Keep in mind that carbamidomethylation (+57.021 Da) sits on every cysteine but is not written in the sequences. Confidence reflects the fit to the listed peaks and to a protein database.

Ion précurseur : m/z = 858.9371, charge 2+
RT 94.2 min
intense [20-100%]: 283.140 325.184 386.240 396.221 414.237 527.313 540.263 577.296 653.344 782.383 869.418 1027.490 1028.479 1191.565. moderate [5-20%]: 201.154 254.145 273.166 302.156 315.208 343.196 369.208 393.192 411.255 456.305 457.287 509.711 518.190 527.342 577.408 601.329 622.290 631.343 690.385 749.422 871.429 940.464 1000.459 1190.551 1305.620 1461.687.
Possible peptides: {"AAISAIYSASELFMSR": "near certain, 99%"}
Theoretical neutral mass: 1715.8553 Da
Matched intensity: 59%
Cleavages seen: 11 of 15
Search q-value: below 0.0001
Protein: Ubiquinone biosynthesis protein coq9, mitochondrial (coq9, O13850)
Residues: 185-200
Measured neutral mass: 1715.860 Da
Order not fixed by the main ion series: A1-I3, M14-R16
Peak assignments: 414.237 [b_5]; 1027.490 [y_9]; 527.313 [b_6]; 396.221 [b_5-H2O]; 325.184 [b_4-H2O]; 653.344 [y_5]; 869.418 [y_7]; 782.383 [y_6]; 386.240 [a_5]; 540.263 [y_4]; 690.385 [b_7]; 940.464 [y_8]; 343.196 [b_4]; 1190.551 [y_10]; 1461.687 [y_13]; 393.192 [y_3]

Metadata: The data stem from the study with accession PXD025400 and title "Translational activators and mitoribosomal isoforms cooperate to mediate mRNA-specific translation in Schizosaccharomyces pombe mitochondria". The specimen is from Schizosaccharomyces pombe 927. Proteins were digested with trypsin. The spectra were recorded on timsTOF Pro.